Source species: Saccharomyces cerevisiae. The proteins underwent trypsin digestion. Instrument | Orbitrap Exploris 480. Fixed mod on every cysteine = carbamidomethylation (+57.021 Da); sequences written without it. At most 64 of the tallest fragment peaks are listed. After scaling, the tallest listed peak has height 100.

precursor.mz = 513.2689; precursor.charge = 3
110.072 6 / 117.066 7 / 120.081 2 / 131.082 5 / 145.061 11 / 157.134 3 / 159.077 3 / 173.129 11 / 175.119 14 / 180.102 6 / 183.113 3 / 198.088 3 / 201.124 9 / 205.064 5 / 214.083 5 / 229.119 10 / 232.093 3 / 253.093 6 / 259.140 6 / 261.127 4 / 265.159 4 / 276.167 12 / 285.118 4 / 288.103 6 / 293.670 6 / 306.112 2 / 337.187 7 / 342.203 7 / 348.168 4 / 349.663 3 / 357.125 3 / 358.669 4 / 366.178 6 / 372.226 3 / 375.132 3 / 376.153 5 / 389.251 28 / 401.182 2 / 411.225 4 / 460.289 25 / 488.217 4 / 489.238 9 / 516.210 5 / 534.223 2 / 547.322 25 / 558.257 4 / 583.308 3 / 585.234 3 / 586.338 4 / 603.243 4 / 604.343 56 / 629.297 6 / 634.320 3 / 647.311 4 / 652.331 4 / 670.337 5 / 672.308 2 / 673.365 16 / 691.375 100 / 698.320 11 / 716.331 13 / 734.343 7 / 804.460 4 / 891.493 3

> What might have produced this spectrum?
LDLM(ox)GTSISGSALTR (almost certain, 99%)

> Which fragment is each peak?
175.119 -> y1; 276.167 -> y2; 389.251 -> y3; 460.289 -> y4; 547.322 -> y5; 604.343 -> y6; 691.375 -> y7; 804.460 -> y8; 891.493 -> y9; 229.119 -> b2; 342.203 -> b3; 489.238 -> b4; 647.311 -> b6; 734.343 -> b7; 259.140 -> y2-17; 372.226 -> y3-17; 265.159 -> y5-18^2; 586.338 -> y6-18; 293.670 -> y6-18^2; 673.365 -> y7-18; 337.187 -> y7-18^2; 583.308 -> b6-64; 629.297 -> b6-18; 716.331 -> b7-18; 201.124 -> a2; 117.066 -> SG-28 internal; 131.082 -> GT-28 internal; 145.061 -> SG internal; 159.077 -> GT internal; 205.064 -> M(ox)G internal; 214.083 -> SGS-18 internal; 232.093 -> SGS internal; 261.127 -> LM(ox) internal; 288.103 -> M(ox)GT-18 internal; 306.112 -> M(ox)GT internal; 376.153 -> DLM(ox) internal

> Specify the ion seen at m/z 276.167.
At m/z 276.167: y2, corresponding to the last 2 residues (TR), charge 1+.

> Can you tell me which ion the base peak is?
What appears at m/z 691.375 is y7, namely the last 7 residues (SGSALTR), charge 1+.

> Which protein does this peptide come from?
Protein DIA2 (DIA2, Q08496), residues 556 to 570.

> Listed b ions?
b2, b3, b4, b6 and b7.